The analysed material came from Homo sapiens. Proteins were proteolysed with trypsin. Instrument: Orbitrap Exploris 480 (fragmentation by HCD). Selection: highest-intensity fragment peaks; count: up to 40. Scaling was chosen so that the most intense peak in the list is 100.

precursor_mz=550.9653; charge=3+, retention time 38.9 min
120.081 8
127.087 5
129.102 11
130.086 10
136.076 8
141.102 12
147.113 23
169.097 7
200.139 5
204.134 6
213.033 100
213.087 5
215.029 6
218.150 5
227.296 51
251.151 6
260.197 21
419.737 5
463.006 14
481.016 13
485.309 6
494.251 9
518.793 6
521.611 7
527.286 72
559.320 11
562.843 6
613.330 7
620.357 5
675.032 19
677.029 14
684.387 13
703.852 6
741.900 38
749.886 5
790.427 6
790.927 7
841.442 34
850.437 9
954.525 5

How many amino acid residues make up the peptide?
Residues: 15.

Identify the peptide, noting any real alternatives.
1. APDQDEIQRLPGLAK (99%)

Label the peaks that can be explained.
129.10: y1-H2O
130.09: y1-NH3
141.10: a2
147.11: y1
169.10: b2
200.14: y2-H2O
218.15: y2
485.31: y5
527.29: y14+++
562.84: y10++
620.36: y11++
684.39: y12++
741.90: y13++
790.43: y14++
790.93: y14++ isotope